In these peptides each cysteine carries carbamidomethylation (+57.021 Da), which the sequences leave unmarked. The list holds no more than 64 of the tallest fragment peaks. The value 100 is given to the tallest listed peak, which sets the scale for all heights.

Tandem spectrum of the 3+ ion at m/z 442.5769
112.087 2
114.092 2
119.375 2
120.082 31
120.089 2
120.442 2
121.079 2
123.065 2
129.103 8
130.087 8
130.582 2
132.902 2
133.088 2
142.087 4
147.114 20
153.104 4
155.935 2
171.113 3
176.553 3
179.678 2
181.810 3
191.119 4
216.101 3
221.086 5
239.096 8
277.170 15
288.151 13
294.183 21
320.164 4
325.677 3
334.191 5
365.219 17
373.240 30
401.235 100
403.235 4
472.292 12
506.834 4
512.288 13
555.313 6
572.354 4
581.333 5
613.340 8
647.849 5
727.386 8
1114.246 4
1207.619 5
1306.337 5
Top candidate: RMLPTNTFAFK (confident)
PTMs: none | Calculated monoisotopic mass: 1324.6962 Da | Mass error: +9.6 ppm | Bond coverage: 8 of 10 | Protein's organism: Homo sapiens | Neutral mass: 1324.709 Da
Fragment annotation: {"147.114": "y1+", "294.183": "y2+", "365.219": "y3+", "512.288": "y4+", "613.340": "y5+", "727.386": "y6+", "288.151": "b2+", "401.235": "b3+", "129.103": "y1-H2O+", "130.087": "y1-NH3+", "581.333": "b5-H2O+", "373.240": "a3+", "216.101": "internal TN", "320.164": "internal TFA", "112.087": "Imm-R-NH3", "120.082": "Imm-F"}

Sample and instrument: This one is from Homo sapiens. MS2 fragmentation method: HCD.